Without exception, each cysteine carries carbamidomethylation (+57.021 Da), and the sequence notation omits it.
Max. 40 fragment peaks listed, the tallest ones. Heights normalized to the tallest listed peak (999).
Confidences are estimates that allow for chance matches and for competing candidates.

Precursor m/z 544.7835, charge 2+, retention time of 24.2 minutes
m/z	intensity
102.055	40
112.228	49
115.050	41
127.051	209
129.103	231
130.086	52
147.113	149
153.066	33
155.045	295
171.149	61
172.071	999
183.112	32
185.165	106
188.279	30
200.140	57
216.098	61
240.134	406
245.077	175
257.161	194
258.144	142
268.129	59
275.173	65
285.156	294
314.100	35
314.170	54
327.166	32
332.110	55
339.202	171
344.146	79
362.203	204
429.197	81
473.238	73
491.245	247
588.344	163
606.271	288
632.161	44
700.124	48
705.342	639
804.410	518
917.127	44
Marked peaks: 147.11 y1, 275.17 y2, 362.20 y3, 491.25 y4, 606.27 y5, 705.34 y6, 804.41 y7, 172.07 b2, 285.16 b3, 129.10 y1-H2O, 130.09 y1-NH3, 258.14 y2-NH3, 473.24 y4-H2O, 155.05 b2-NH3, 268.13 b3-NH3, 257.16 a3, 216.10 internal-SQ, 245.08 internal-DE, 314.10 internal-DES-H2O, 314.17 internal-VVD, 332.11 internal-DES, 344.15 internal-VDE, 102.06 immonium E
Assignment: GNIVVDESQK, probability 99%
Mods: none; Formula: C45H77N13O18; Monoisotopic mass: 1087.5510 Da; Precursor mass error: +1.4 ppm; Share of listed intensity explained: 75%; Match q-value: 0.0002; From protein: Oxidoreductase (gltA, S5ZM04); Neutral mass: 1087.552 Da

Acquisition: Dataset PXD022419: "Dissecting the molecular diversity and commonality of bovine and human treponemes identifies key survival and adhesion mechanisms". The sample was digested using trypsin. Instrument | Q Exactive.